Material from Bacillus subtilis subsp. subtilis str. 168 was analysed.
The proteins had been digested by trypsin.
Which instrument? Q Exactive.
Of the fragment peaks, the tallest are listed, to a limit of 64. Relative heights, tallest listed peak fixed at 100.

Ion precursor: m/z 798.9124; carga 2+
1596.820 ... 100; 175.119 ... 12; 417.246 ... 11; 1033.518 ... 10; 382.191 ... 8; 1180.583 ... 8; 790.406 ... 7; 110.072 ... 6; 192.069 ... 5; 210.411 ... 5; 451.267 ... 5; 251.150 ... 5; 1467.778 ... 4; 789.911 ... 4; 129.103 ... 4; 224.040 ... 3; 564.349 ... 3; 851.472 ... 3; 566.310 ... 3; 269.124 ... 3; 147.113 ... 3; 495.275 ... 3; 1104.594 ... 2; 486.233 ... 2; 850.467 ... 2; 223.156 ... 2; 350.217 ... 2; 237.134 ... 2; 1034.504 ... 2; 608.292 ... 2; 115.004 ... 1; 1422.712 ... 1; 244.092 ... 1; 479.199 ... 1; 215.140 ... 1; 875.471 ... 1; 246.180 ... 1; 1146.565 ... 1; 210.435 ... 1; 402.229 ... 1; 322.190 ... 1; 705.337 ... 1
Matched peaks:
* 175.119 = y1
* 417.246 = y3
* 875.471 = y7
* 1467.778 = y12
* 486.233 = b4
* 1180.583 = b10
* 1422.712 = b12
* 269.124 = b2-NH3
* 705.337 = b6-NH3
* 789.911 = precursor-H2O++
* 790.406 = precursor-NH3++
* 1596.820 = precursor
* 110.072 = imm H
Best candidate: ERAEHVMLVDLER
Assignment confidence: 90%
Calculated monoisotopic mass: 1595.8090 Da
Intensity explained: 66%
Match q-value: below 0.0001
Protein match: Aminodeoxychorismate synthase component 1 (pabB, P28820)
Measured neutral mass: 1595.810 Da